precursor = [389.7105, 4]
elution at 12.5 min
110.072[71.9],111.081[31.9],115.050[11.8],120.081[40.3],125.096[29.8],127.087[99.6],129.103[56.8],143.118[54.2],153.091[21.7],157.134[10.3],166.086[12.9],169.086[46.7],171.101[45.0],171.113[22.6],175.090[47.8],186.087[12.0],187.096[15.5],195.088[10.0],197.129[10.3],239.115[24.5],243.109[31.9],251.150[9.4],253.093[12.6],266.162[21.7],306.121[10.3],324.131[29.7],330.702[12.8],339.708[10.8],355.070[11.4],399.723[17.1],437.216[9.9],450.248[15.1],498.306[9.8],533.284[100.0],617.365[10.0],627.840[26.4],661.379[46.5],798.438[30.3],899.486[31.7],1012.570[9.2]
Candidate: VAMGGQITHKPRNF
How sure: very high
Also possible: n/a
PTMs: none; Calculated mass: 1554.8089 Da; Precursor mass error: +2.6 ppm; Intensity explained: 51%; Cleavages seen: 8 of 13; Protein's organism: Nitrospira moscoviensis
Assignments:
* 166.086 = y1
* 533.284 = y4
* 661.379 = y5
* 798.438 = y6
* 399.723 = y6^2
* 899.486 = y7
* 450.248 = y7^2
* 1012.570 = y8
* 627.840 = y11^2
* 171.113 = b2
* 143.118 = a2
* 115.050 = GG internal
* 186.087 = GQ internal
* 239.115 = TH internal
* 243.109 = GGQ internal
* 266.162 = HK internal
* 110.072 = imm H
* 120.081 = imm F

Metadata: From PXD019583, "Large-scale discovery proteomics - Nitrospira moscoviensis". Material from Nitrospira moscoviensis was analysed. Enzyme used for proteolysis: chymotrypsin. These spectra were measured on Q Exactive.